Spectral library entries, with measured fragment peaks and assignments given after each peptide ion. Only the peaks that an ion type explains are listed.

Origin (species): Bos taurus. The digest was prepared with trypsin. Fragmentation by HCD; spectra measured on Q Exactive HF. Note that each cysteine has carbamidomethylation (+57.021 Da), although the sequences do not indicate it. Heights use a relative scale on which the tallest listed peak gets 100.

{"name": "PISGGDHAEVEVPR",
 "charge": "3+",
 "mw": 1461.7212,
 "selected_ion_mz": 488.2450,
 "peak_mz": [110.071, 158.092, 175.119, 183.149, 211.144, 255.145, 272.172, 332.656, 371.240, 468.749, 500.286, 527.247, 554.778, 583.288, 599.353, 617.802, 626.798, 683.343, 728.391, 799.433, 936.488],
 "abundance": [48, 6, 45, 100, 17, 19, 30, 11, 15, 17, 14, 7, 5, 13, 28, 14, 63, 20, 40, 48, 6],
 "annotation": ["imm H", "y1-17", "y1", "a2", "b2", "y2-17", "y2", "b7(2+)", "y3", "y8(2+)", "y4", "b6", "y10(2+)", "y11(2+)", "y5", "y12-18(2+)", "y12(2+)", "y13(2+)", "y6", "y7", "y8"]}
Estimated confidence: 0.99